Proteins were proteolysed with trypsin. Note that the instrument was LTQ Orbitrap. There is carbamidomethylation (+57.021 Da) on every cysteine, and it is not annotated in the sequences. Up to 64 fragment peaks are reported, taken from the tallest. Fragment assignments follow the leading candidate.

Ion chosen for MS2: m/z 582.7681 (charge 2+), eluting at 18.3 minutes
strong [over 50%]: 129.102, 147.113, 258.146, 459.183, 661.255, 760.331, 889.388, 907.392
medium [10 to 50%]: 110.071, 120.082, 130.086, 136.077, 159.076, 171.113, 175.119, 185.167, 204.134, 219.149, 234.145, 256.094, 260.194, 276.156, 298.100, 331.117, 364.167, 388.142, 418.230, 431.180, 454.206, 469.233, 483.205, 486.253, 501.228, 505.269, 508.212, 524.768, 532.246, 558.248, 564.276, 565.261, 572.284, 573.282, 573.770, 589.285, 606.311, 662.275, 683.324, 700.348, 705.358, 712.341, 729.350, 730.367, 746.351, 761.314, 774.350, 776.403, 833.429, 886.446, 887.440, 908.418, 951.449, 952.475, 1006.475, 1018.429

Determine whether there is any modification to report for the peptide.
No, none to report.

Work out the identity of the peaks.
{"y1": 147.113, "y2": 204.134, "y3": 364.167, "y4": 501.228, "y5": 661.255, "y6": 760.331, "y7": 907.392, "y7²⁺": 454.206, "y8": 1006.475, "y9²⁺": 532.246, "b2": 159.076, "b3": 258.146, "b9": 1018.429, "y1-H2O": 129.102, "y1-NH3": 130.086, "precursor-H2O²⁺": 573.770, "imm(H)": 110.071, "imm(F)": 120.082}

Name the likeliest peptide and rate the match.
1. TGVFVCHCGK (prob. 99%)

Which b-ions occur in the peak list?
b2, b3 and b9.

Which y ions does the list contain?
y1, y2, y3, y4, y5, y6, y7, y8 and y9.

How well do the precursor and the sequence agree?
Calculation gives m/z 582.7681, hence an error of +0.1 ppm.